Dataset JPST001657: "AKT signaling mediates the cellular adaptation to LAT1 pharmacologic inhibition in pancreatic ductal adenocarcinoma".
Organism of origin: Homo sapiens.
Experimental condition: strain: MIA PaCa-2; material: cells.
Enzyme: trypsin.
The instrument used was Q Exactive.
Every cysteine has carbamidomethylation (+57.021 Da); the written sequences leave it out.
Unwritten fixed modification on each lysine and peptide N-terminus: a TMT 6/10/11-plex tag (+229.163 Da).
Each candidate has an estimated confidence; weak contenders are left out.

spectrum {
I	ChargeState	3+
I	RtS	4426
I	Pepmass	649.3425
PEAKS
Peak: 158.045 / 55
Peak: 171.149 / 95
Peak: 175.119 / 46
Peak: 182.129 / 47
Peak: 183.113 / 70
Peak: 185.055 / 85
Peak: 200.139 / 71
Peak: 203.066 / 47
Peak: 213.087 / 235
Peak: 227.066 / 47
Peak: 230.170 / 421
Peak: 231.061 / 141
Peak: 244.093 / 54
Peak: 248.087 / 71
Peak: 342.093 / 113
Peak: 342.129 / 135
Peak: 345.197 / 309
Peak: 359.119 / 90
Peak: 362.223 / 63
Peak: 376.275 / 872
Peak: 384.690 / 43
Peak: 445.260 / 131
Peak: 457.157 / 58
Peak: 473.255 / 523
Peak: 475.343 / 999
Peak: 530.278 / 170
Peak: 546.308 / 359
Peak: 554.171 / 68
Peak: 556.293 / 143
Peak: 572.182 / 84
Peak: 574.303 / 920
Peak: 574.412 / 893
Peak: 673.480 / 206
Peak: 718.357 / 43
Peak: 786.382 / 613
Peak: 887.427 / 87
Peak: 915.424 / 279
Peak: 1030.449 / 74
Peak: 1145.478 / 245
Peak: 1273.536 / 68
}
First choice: DQTPDEN[Deamidated]DQVVVK, probability 0.99
Mods: deamidation on N7
Elemental formula: C77[13C]8H138N18[15N]2O31
Calculated monoisotopic mass: 1945.0046 Da
Mass error: +0.6 ppm
Bonds covered: 11 of 12
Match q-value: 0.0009
Taxon: Homo sapiens
Measured neutral mass: 1945.006 Da
Matched peaks:
475.343 y2+
574.303 b3+
574.412 y3+
376.275 y1+
786.382 b5+
473.255 b2+
230.170 tag ion
546.308 a3+
345.197 b1+
915.424 b6+
1145.478 b8+
213.087 PD internal
673.480 y4+
556.293 b3-H2O+
231.061 N[Deamidated]D internal
342.129 PDE internal
445.260 a2+
359.119 N[Deamidated]DQ internal
887.427 a6+
572.182 PDEN[Deamidated]D internal
1030.449 b7+
1273.536 b9+
457.157 PDEN[Deamidated] internal
244.093 DQ internal
203.066 N[Deamidated]D-CO internal